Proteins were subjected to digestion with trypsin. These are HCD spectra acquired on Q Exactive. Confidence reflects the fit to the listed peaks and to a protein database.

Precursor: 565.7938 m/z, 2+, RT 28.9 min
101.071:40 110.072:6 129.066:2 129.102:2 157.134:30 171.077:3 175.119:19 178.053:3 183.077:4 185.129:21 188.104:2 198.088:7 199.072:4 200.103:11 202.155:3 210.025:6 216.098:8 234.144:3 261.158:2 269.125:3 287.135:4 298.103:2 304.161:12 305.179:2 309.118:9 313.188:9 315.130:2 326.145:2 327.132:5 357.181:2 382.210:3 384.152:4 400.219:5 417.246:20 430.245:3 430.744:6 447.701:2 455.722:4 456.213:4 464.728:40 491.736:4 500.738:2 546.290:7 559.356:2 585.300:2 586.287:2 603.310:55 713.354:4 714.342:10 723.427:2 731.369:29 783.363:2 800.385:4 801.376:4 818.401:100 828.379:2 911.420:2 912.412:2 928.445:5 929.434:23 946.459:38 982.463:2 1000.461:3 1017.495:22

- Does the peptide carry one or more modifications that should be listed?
  No, none.

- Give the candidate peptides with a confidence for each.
  LAQSQGEIER
ID confidence: 99%

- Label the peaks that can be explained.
  101.071 (imm Q), 157.134 (a2), 175.119 (y1), 185.129 (b2), 188.104 (internal QS-CO), 198.088 (internal QS-H2O), 200.103 (internal AQ), 216.098 (internal QS), 287.135 (y2-NH3), 304.161 (y2), 313.188 (b3), 315.130 (internal QGE), 357.181 (y6-H2O²⁺), 382.210 (b4-H2O), 400.219 (b4), 417.246 (y3), 464.728 (y8-H2O²⁺), 500.738 (y9-NH3²⁺), 546.290 (y4), 585.300 (b6), 586.287 (y5-NH3), 603.310 (y5), 713.354 (y6-H2O), 714.342 (b7), 731.369 (y6), 800.385 (y7-H2O), 801.376 (y7-NH3), 818.401 (y7), 928.445 (y8-H2O), 929.434 (y8-NH3), 946.459 (y8), 1000.461 (y9-NH3), 1017.495 (y9)

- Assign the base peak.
  The signal at m/z 818.401 is annotated y7: the last 7 residues (SQGEIER), charge 1+.

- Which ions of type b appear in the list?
  b2, b3, b4, b6 and b7.

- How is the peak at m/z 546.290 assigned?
  m/z 546.290 is due to y4, that is, the last 4 residues (EIER), charge 1+.

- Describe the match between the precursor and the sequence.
  Compared with the calculated m/z (565.7937), the error amounts to +0.3 ppm.